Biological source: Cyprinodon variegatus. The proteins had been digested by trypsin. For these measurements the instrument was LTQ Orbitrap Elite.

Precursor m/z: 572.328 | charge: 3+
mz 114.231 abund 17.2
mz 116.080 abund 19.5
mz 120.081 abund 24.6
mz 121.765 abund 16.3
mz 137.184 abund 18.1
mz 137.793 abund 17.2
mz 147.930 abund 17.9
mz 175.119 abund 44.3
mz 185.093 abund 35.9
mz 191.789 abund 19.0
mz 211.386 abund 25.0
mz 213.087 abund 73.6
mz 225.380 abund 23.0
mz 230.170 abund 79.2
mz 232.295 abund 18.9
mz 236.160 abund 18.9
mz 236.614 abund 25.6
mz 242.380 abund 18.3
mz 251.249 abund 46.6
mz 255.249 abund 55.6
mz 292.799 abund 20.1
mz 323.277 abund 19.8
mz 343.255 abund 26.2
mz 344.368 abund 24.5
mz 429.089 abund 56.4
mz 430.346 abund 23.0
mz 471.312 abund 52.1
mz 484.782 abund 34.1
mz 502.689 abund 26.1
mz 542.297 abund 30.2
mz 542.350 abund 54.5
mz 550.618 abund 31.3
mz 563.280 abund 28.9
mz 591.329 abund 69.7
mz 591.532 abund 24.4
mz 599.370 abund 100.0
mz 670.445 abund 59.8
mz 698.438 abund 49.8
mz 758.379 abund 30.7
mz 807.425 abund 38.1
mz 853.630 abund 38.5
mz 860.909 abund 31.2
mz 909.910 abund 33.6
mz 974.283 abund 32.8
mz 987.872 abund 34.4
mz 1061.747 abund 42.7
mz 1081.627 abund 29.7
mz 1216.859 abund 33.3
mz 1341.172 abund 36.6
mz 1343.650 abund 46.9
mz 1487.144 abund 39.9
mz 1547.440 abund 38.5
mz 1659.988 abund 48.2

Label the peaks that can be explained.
[(175.119, "y1 +R"), (591.329, "y5"), (343.255, "b1 +[TMT6plex]-L"), (471.312, "b2 +Q"), (542.350, "b3 +A"), (599.370, "b4 +G"), (698.438, "b5 +V"), (670.445, "a5"), (230.170, "tag ion")]

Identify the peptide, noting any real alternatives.
[TMT6plex]-LQAGVPDTIATLMR, 99%

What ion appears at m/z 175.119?
The ion y1 accounts for m/z 175.119: the last residue (R), charge 1+.